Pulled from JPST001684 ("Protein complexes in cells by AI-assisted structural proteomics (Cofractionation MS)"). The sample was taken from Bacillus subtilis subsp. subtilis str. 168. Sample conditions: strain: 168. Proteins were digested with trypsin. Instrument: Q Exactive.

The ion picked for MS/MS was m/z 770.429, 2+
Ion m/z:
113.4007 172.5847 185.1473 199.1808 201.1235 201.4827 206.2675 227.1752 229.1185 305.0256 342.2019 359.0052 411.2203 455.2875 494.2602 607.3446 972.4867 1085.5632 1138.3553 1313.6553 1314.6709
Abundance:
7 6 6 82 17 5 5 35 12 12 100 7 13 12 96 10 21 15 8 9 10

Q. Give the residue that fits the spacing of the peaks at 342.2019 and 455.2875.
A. The gap equals 113.0856 and corresponds to leucine or isoleucine (L/I), which has a residue mass of 113.0841.

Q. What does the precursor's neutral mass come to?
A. Taking the proton mass 1.00728 off the m/z and then multiplying by 2 gives 1538.843 Da.

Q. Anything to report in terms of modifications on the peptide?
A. No, nothing to report.

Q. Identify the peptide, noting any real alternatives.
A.
1. LIDLLSFMLPSYK: 0.99

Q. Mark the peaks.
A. 199.1808 -> a2+, 201.1235 -> internal LS, 227.1752 -> b2+, 229.1185 -> internal ID, 342.2019 -> b3+, 455.2875 -> b4+, 494.2602 -> y4+, 607.3446 -> y5+, 972.4867 -> y8+, 1085.5632 -> y9+